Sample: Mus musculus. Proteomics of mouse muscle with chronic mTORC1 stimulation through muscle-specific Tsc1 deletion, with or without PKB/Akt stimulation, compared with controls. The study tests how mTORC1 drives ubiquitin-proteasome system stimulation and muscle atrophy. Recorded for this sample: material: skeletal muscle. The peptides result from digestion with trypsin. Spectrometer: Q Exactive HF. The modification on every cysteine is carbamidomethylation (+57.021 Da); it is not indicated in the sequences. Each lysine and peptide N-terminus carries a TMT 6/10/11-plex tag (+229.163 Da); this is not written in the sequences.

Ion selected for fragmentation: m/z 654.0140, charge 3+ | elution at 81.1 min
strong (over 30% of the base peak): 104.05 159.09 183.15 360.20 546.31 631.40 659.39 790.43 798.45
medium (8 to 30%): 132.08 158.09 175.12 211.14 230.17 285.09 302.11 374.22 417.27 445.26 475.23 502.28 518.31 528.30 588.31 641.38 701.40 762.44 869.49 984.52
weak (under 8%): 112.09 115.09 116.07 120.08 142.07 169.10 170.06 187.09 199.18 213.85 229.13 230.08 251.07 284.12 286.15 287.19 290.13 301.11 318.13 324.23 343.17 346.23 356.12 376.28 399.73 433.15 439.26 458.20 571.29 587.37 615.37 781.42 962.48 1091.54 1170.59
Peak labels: 175.12: y1; 360.20: y4; 475.23: y5; 588.31: y6; 701.40: y7; 798.45: y8; 399.73: y8²⁺; 869.49: y9; 984.52: y10; 1170.59: y11; 287.19: b1; 374.22: b2; 445.26: b3; 546.31: b4; 659.39: b5; 790.43: b6; 1091.54: b8; 158.09: y1-NH3; 229.13: y2-NH3; 286.15: y3-NH3; 343.17: y4-NH3; 458.20: y5-NH3; 571.29: y6-NH3; 781.42: y8-NH3; 528.30: b4-H2O; 641.38: b5-H2O; 346.23: a2; 417.27: a3; 518.31: a4; 631.40: a5; 762.44: a6; 169.10: internal AP; 183.15: internal PL-CO; 211.14: internal PL; 230.08: internal DGG; 284.12: internal DAP; 290.13: internal MW-CO; 301.11: internal DGGA; 302.11: internal WD; 318.13: internal MW; 324.23: internal PLL; 433.15: internal MWD; 439.26: internal PLLD; 104.05: immonium M; 112.09: immonium R-NH3; 159.09: immonium W; 230.17: whole tag
Putative peptide: GSATLMWDAPLLDGGAR
Chance of being right: 99%
Alternative assignments: -
Modified residues: only the fixed ones | Calculated mass: 1959.0087 Da | Mass error: +5.9 ppm | Explained intensity: 89% | Bonds covered: 14 of 16 | Source protein: Titin (Ttn, A2ASS6) | Organism: Mus musculus